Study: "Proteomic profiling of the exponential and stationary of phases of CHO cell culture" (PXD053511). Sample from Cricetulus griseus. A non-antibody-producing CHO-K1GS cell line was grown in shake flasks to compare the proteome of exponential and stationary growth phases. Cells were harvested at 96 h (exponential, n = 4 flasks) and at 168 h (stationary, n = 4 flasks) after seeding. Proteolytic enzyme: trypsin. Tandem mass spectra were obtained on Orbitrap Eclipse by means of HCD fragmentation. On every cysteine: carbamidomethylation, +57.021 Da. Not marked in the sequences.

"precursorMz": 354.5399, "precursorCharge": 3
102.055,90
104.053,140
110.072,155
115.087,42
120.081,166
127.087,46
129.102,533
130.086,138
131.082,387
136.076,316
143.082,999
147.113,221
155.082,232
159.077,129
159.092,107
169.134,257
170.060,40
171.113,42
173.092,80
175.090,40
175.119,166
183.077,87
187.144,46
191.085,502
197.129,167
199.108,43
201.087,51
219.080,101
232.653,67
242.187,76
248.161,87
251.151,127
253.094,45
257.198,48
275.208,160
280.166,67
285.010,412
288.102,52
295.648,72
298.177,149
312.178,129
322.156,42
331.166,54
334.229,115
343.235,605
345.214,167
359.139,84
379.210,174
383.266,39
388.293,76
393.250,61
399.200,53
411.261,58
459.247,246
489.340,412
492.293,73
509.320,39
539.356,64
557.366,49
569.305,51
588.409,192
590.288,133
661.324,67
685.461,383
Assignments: {"y1": 147.113, "y2": 275.208, "y3": 388.293, "y4": 489.340, "y5": 588.409, "y6": 685.461, "y6 2+": 343.235, "b2": 219.080, "y1-H2O": 129.102, "y1-NH3": 130.086, "y2-H2O": 257.198, "y6-H2O 2+": 334.229, "b3-H2O": 288.102, "b4-H2O": 359.139, "a2": 191.085, "internal PVT-H2O": 280.166, "internal PVT": 298.177, "internal PVTL": 411.261, "internal PVTLK": 539.356, "imm(M)": 104.053}
Potential peptides:
1. SMSAPVTLKK | near certain
Calculated monoisotopic mass: 1060.5951 Da
Backbone bonds with an ion: 7 of 9
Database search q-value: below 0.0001
Measured neutral mass: 1060.598 Da
Stretches of unproven order: S1-M2, S3-A4